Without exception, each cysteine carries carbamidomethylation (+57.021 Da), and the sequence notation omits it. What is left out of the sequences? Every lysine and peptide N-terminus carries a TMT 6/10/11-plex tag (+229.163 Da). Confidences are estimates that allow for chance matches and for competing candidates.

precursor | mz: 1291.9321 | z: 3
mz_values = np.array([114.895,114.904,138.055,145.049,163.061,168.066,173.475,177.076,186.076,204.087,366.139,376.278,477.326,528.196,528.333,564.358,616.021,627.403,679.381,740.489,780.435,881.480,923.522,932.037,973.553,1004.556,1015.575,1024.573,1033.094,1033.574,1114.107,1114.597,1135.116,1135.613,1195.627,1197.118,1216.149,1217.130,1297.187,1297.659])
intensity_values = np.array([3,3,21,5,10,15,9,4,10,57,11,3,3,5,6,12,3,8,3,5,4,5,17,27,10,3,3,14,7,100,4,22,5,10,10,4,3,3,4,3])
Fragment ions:
mz,ion
376.28,y1 +K
477.33,y2 +T
564.36,y3 +S
679.38,y4 +D
780.44,y5 +T
881.48,y6 +T
528.33,b4
627.40,b5 +V
740.49,b6 +L
138.06,ox HexNAc fragment
168.07,ox HexNAc-2H2O
186.08,ox HexNAc-H2O
204.09,ox HexNAc
366.14,ox HexHexNAc
528.20,ox Hex2HexNAc
932.04,Y0++
1033.57,Y1++
1135.12,Y2++
1216.15,Y3++
1135.61,Y2++ isotope
Possible sequences:
* GGAIVLNQTTDSTK plus an N-glycan near 2011 Da; its composition is open - 0.90

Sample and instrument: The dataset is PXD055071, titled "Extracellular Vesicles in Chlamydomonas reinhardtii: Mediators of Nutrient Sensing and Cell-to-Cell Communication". In terms of species, the sample is from Chlamydomonas reinhardtii. Conditions of this sample: material: extracellular vesicles from culture medium. Proteins were cut into peptides with trypsin. Mass spectrometer Orbitrap Fusion, fragmentation HCD.